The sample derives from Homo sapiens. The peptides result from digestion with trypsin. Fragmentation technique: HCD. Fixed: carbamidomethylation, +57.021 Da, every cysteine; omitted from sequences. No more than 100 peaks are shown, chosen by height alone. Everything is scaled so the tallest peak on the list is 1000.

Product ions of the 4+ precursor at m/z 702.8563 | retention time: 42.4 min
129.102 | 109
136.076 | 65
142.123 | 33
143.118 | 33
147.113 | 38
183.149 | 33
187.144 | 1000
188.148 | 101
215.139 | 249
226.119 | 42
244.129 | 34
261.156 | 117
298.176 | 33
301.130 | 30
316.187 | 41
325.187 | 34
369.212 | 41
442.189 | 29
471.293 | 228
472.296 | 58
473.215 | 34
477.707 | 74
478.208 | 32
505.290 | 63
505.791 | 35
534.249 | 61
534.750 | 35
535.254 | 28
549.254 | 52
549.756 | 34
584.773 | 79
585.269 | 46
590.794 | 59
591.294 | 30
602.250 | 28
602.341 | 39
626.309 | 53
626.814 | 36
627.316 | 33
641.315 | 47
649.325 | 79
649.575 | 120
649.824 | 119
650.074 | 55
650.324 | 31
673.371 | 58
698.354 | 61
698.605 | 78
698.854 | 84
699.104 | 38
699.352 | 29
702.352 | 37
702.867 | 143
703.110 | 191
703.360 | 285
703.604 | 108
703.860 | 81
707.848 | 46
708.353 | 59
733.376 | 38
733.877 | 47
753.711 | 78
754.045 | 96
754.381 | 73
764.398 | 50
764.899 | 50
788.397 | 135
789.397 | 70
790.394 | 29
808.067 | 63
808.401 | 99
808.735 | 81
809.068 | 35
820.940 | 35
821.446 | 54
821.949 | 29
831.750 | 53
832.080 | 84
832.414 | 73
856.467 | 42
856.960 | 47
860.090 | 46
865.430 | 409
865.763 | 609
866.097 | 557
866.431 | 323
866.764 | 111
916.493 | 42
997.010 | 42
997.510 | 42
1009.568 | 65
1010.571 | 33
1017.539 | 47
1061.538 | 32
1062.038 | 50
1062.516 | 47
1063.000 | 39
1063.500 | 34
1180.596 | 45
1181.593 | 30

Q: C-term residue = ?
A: That is lysine (K).

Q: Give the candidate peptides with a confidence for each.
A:
1. TITAYHESGHAIIAYYTKDAMPINK (confidence 99%)

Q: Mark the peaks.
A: y(1)-H2O 129.102, imm(Y) 136.076, y(1) 147.113, a(2) 187.144, a(2)+i 188.148, b(2) 215.139, y(2)-NH3 244.129, y(2) 261.156, b(3)-H2O 298.176, internal YH 301.130, b(3) 316.187, internal PIN 325.187, b(4)-H2O 369.212, y(4) 471.293, y(4)+i 472.296, internal TAYH 473.215, b(10)(2+) 549.254, b(10)(2+)+i 549.756, b(11)(2+) 584.773, b(12)(2+) 641.315, y(23)(4+) 649.325, y(23)(4+)+i 649.575, y(23)(4+)+2i 649.824, y(23)(4+)+3i 650.074, y(6) 673.371, precursor-H2O(4+) 698.354, precursor-NH3(4+) 698.605, y(12)-H2O(2+) 698.854, y(12)-H2O(2+)+i 699.352, b(14)(2+) 733.376, b(14)(2+)+i 733.877, y(20)(3+) 753.711, y(20)(3+)+i 754.045, y(20)(3+)+2i 754.381, y(13)(2+) 764.398, y(13)(2+)+i 764.899, y(7) 788.397, y(7)+i 789.397, y(7)+2i 790.394, y(21)(3+) 808.067, y(21)(3+)+i 808.401, y(21)(3+)+2i 808.735, y(21)(3+)+3i 809.068, y(14)(2+) 820.940, y(14)(2+)+i 821.446, y(14)(2+)+2i 821.949, y(22)(3+) 831.750, y(22)(3+)+i 832.080, y(22)(3+)+2i 832.414, y(15)(2+) 856.467, y(23)(3+) 865.430, y(23)(3+)+i 865.763, y(23)(3+)+2i 866.097, y(23)(3+)+3i 866.431, y(8) 916.493, y(18)(2+) 997.010, y(18)(2+)+i 997.510, y(9) 1017.539, y(19)(2+) 1061.538, y(19)(2+)+i 1062.038, y(10) 1180.596, y(10)+i 1181.593